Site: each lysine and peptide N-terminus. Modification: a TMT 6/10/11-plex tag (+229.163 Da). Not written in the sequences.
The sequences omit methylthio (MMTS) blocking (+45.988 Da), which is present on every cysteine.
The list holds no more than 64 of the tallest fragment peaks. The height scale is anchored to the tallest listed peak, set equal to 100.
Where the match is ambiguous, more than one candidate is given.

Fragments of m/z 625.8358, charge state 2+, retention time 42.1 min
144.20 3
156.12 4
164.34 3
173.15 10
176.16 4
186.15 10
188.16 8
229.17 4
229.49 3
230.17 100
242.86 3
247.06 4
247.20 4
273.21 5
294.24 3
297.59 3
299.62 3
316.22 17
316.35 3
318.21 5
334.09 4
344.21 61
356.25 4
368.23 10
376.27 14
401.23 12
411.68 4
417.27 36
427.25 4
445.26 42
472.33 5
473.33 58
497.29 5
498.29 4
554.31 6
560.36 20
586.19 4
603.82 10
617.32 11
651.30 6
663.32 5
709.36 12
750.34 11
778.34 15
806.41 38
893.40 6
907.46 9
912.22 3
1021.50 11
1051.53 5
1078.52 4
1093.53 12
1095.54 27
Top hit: NTPCSPK (99%)
PTMs: only the fixed ones
Calculated monoisotopic mass: 1249.6565 Da
Explained intensity: 67%
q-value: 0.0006
From protein: Uncharacterized protein (LOC127488891, G1SS91)
Position in protein: 65-71
Protein's organism: Oryctolagus cuniculus
Measured neutral mass: 1249.657 Da
Order taken from the database: none
Interpreted peaks:
144.20 3 ?
156.12 4 ?
164.34 3 ?
173.15 10 ?
176.16 4 ?
186.15 10 ?
188.16 8 ?
229.17 4 ?
229.49 3 ?
230.17 100 cleaved tag
242.86 3 ?
247.06 4 internal PC
247.20 4 ?
273.21 5 ?
294.24 3 ?
297.59 3 ?
299.62 3 ?
316.22 17 a1+
316.35 3 ?
318.21 5 ?
334.09 4 internal PCS
344.21 61 b1+
356.25 4 ?
368.23 10 ?
376.27 14 y1+
401.23 12 ?
411.68 4 ?
417.27 36 a2+
427.25 4 b2-H2O+
445.26 42 b2+
472.33 5 ?
473.33 58 y2+
497.29 5 ?
498.29 4 ?
554.31 6 ?
560.36 20 y3+
586.19 4 ?
603.82 10 ?
617.32 11 precursor-NH3++
651.30 6 ?
663.32 5 ?
709.36 12 y4+
750.34 11 a5+
778.34 15 b5+
806.41 38 y5+
893.40 6 ?
907.46 9 y6+
912.22 3 ?
1021.50 11 ?
1051.53 5 ?
1078.52 4 ?
1093.53 12 ?
1095.54 27 ?

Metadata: Material from Oryctolagus cuniculus was analysed. Experimental condition: strain: New Zealand White; material: left ventricular myocardium; tmt channels: daunorubicin-treated and saline control, 3 animals each. For digestion, trypsin was used. Fragmentation by HCD; spectra measured on Q Exactive.